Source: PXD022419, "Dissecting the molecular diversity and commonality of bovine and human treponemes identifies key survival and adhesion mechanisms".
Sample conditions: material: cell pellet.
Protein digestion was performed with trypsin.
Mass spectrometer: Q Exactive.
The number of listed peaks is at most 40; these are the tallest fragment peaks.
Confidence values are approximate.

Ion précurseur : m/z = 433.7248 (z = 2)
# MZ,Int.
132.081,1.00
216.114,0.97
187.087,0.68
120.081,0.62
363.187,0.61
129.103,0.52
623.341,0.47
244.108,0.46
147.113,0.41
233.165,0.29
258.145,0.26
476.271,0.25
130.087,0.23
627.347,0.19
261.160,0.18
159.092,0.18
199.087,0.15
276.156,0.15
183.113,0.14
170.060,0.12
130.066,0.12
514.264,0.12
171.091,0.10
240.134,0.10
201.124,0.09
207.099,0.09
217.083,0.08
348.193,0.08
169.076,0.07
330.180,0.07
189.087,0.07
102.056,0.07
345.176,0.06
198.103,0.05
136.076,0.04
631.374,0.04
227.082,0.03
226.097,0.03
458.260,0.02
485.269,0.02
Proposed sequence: GWFLSEK
Reliability: 99%
Modified residues: none | Formula: C42H59N9O11 | Cleavages seen: 5 of 6 | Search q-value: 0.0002 | Neutral mass: 865.435 Da
Peaks accounted for:
147.11,y1 +K
276.16,y2 +E
363.19,y3 +S
476.27,y4 +L
623.34,y5 +F
244.11,b2 +GW
129.10,y1-H2O
130.09,y1-NH3
258.15,y2-H2O
345.18,y3-H2O
458.26,y4-H2O
226.10,b2-H2O
216.11,a2
183.11,internal LS-H2O
189.09,internal SE-CO
201.12,internal LS
217.08,internal SE
233.17,internal FL-CO
261.16,internal FL
330.18,internal FLS-H2O
348.19,internal FLS
102.06,imm E
120.08,imm F
159.09,imm W